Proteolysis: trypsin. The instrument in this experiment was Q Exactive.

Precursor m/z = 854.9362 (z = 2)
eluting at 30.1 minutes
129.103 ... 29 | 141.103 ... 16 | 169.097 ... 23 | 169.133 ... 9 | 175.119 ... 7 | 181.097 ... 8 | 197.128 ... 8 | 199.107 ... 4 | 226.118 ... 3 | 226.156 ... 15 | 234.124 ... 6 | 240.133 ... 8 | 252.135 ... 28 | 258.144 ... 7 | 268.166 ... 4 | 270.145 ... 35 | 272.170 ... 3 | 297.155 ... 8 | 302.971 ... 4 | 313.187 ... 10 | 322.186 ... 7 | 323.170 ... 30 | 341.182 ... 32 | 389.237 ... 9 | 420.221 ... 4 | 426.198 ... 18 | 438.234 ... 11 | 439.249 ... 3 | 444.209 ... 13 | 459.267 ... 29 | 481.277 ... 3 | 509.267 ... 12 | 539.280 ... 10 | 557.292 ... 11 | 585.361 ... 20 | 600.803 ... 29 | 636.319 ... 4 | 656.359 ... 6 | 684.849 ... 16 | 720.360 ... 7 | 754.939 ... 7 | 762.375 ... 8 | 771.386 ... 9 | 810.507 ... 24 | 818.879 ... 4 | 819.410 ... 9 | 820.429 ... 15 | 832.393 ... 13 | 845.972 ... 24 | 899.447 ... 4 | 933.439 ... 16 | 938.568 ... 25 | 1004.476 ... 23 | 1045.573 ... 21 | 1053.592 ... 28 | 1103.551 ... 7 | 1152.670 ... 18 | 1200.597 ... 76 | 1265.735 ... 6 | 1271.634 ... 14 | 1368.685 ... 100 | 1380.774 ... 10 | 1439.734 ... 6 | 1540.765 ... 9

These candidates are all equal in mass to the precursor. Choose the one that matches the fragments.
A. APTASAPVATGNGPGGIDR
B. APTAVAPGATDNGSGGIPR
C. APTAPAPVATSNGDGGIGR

C, i.e. APTAPAPVATSNGDGGIGR. b and y ions that find a matching peak: 11 for A, 11 for B and 21 for C.

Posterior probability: 0.99
Peak identities: [(141.103, "a2"), (169.097, "b2"), (169.133, "PV-CO internal"), (175.119, "y1"), (181.097, "PT-H2O internal"), (197.128, "PV internal"), (199.107, "PT internal"), (240.133, "APA internal"), (252.135, "b3-H2O"), (268.166, "APV internal"), (270.145, "b3"), (313.187, "a4"), (323.170, "b4-H2O"), (341.182, "b4"), (420.221, "b5-H2O"), (438.234, "b5"), (459.267, "y5"), (481.277, "a6"), (509.267, "b6"), (600.803, "y13++"), (636.319, "y14++"), (684.849, "y15++"), (720.360, "y16++"), (762.375, "y17-NH3++"), (819.410, "y18++"), (832.393, "y9"), (933.439, "y10"), (1004.476, "y11"), (1103.551, "y12"), (1200.597, "y13"), (1271.634, "y14"), (1368.685, "y15"), (1439.734, "y16"), (1540.765, "y17")]